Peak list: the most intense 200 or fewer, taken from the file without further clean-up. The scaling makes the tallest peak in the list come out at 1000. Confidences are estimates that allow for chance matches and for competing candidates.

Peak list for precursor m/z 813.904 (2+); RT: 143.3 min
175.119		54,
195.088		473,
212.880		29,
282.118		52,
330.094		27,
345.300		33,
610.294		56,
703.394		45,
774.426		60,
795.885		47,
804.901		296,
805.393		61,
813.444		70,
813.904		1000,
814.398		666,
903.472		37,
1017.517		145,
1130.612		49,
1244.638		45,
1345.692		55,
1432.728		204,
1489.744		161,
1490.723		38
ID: HGSTNINEAAC[+57.0215]LLAR (very strong, 99%)
Modifications: carbamidomethylation on C11 | Calculated monoisotopic mass: 1625.7944 Da | Share of listed intensity explained: 75% | Bond coverage: 10 of 14 | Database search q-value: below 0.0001 | From protein: Hcy-binding domain-containing protein (TRIADDRAFT_63717, B3RR63) | Position in protein: 84-98 | Measured neutral mass: 1625.793 Da | Stretches of unproven order: A10-A14
Assigned peaks:
- 175.119: y1
- 703.394: y6
- 774.426: y7
- 903.472: y8
- 1017.517: y9
- 1130.612: y10
- 1244.638: y11
- 1345.692: y12
- 1432.728: y13
- 1489.744: y14
- 195.088: b2
- 282.118: b3
- 610.294: b6
- 804.901: precursor-H2O++
- 805.393: precursor-NH3++
- 813.904: precursor++

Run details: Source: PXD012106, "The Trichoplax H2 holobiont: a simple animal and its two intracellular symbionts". The sample derives from Trichoplax sp. H2. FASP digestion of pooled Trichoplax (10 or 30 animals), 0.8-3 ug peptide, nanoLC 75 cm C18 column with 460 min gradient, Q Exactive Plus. Enzymatic digestion was performed using trypsin. Spectra were acquired by HCD fragmentation.